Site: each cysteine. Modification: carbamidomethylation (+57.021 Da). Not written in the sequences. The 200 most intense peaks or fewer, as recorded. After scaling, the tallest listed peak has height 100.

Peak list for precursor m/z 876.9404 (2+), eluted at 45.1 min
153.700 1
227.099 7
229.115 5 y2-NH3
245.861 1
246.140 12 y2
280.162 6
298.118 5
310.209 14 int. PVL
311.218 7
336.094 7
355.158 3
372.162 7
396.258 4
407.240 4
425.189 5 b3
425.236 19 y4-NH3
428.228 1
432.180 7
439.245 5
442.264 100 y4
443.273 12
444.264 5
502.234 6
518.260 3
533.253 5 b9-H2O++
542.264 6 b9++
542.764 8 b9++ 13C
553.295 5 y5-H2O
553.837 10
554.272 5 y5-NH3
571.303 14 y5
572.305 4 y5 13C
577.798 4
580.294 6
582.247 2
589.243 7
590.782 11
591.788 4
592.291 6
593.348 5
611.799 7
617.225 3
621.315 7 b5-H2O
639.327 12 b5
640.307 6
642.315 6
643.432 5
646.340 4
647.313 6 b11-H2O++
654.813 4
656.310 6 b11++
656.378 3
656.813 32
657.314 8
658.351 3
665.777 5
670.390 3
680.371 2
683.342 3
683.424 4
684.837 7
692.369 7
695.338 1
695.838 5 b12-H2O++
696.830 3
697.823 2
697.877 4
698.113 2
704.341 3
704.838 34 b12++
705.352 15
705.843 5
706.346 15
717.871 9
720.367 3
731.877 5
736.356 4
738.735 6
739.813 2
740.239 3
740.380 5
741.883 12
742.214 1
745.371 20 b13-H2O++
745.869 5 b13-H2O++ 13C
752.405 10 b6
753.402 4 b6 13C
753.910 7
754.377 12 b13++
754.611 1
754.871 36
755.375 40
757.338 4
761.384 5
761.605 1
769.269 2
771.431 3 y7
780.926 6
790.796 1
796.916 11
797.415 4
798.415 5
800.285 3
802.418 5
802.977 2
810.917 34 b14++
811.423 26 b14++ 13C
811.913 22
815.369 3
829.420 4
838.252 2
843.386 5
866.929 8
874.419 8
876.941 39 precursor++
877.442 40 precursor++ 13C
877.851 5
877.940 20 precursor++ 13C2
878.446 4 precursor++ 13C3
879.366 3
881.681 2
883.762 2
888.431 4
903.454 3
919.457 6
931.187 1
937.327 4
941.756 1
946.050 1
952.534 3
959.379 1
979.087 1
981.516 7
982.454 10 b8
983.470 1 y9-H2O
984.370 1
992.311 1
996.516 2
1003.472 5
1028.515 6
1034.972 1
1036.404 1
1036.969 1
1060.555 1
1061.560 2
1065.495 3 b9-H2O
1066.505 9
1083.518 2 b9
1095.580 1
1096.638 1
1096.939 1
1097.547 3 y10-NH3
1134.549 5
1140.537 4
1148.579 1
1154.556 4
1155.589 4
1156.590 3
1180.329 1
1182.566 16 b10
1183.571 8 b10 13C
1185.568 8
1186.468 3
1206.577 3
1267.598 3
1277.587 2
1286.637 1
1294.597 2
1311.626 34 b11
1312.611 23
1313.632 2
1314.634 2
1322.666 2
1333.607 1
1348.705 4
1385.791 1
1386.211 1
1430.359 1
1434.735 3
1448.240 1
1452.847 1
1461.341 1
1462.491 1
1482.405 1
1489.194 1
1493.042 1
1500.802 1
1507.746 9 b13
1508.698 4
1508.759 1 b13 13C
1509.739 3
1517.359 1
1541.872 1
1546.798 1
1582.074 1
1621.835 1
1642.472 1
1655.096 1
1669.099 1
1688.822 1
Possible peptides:
  WTHTLLDDTVEPVLN	99%
Mods: none; Formula: C79H121N19O26; Monoisotopic mass: 1751.8730 Da; Precursor error: -3.9 ppm; Intensity explained: 45%; Bonds covered: 10 of 14; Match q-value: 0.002; Protein: Major capsid protein (14, Q9B0A7); Protein's organism: Mycobacterium phage; Measured neutral mass: 1751.866 Da

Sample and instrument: The sample comes from Mycobacterium phage Bxb1. Highly purified mycobacteriophage Bxb1 particles were digested to identify the proteins associated with the phage particle. A single run of purified phage particles was analysed. Pelleted phage particles lysed in 5% SDS/TEAB, S-trap trypsin digestion, desalting; nanoElute 2 with Aurora C18 column, 60 min gradient, timsTOF Pro 2 DDA-PASEF. Sample details: material: purified phage particles; extract: SDS lysate, S-trap tryptic digest. The digesting enzyme was trypsin. For these measurements the instrument was timsTOF Pro 2.